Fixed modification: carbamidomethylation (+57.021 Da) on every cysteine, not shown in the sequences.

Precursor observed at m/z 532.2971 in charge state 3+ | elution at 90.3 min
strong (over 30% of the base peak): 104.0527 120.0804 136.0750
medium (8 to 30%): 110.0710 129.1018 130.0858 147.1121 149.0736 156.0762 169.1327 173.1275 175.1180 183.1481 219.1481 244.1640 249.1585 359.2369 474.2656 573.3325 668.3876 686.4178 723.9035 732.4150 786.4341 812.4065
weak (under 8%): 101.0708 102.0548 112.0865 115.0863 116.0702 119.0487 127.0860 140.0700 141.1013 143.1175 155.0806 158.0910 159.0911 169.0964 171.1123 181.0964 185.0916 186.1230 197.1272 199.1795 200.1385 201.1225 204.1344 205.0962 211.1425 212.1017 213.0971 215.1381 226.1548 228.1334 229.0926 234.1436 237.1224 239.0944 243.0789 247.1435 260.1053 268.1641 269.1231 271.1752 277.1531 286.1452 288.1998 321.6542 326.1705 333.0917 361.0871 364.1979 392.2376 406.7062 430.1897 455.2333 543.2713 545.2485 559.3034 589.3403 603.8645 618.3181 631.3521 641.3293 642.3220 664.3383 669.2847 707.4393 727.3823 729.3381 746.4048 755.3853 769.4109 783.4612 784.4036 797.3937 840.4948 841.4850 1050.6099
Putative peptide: MQERPIGPLVDALR [very high]
Modifications: none; Elemental formula: C69H119N21O20S; Theoretical neutral mass: 1593.8661 Da; Intensity explained: 33%; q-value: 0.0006; From protein: Pentafunctional AROM polypeptide (DASC09_047580, A0AAV5QRL4); Residues the ladder does not order: none
Peaks accounted for: 101.0708 is Q immonium | 102.0548 is E immonium | 104.0527 is M immonium | 112.0865 is R-NH3 immonium | 158.0910 is y1-NH3 | 175.1180 is y1 | 243.0789 is b2-NH3 | 260.1053 is b2 | 268.1641 is int(PIG) | 271.1752 is y2-NH3 | 288.1998 is y2 | 321.6542 is b5 2+ | 359.2369 is y3 | 392.2376 is y7 2+ | 406.7062 is b7 2+ | 455.2333 is b8 2+ | 474.2656 is y4 | 545.2485 is b4 | 573.3325 is y5 | 603.8645 is y11 2+ | 668.3876 is y12 2+ | 686.4178 is y6 | 723.9035 is y13-NH3 2+ | 732.4150 is y13 2+ | 755.3853 is b6 | 783.4612 is y7 | 812.4065 is b7 | 840.4948 is y8

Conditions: Sample from Saccharomycopsis capsularis. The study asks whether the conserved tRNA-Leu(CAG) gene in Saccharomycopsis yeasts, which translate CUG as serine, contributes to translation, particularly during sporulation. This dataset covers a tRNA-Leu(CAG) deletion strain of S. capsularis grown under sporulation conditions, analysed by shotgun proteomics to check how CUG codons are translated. Conditions of this sample: strain: NRRL Y-17639; genotype: tRNA-Leu(CAG) deletion; material: cells; treatment: sporulation condition; medium: YM agar; time: 24 days at 25 °C. Digestion: trypsin. Fragmentation by HCD; spectra measured on Q Exactive.